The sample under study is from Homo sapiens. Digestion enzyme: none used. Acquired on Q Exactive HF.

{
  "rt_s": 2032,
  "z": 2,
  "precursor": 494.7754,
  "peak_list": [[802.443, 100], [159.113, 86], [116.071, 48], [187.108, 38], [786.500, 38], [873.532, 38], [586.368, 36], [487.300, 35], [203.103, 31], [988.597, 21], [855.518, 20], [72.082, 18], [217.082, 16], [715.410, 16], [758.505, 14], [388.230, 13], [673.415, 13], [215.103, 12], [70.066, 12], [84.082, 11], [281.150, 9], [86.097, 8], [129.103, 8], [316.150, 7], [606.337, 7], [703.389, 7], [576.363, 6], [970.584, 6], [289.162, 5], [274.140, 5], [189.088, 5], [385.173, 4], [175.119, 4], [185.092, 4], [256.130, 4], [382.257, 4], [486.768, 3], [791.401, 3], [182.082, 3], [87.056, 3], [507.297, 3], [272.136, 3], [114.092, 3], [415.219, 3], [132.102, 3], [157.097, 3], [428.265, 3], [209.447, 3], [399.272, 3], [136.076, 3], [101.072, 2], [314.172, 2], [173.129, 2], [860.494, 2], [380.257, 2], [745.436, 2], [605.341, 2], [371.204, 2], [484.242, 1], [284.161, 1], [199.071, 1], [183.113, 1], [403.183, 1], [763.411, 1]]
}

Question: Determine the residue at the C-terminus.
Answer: Residue: arginine (R).

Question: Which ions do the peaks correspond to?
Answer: 72.08 immonium V; 87.06 immonium N; 159.11 a2; 175.12 y1; 187.11 b2; 189.09 internal SE-CO; 199.07 internal SE-H2O; 217.08 internal SE; 256.13 b3-H2O; 272.14 y2-NH3; 274.14 b3; 289.16 y2; 316.15 internal VSE; 371.20 y3-NH3; 385.17 b4-H2O; 388.23 y3; 403.18 b4; 415.22 internal VSEV; 484.24 b5-H2O; 487.30 y4; 586.37 y5; 715.41 y6; 802.44 y7

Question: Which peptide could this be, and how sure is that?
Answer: SVSEVVVNR - 99%
Probable co-eluting peptide: KPRPPPLSP, 2+, precursor 494.80. Ions: 116.07 y1; 203.10 y2; 382.26 b3; 576.36 b5; 673.42 b6; 786.50 b7; 873.53 b8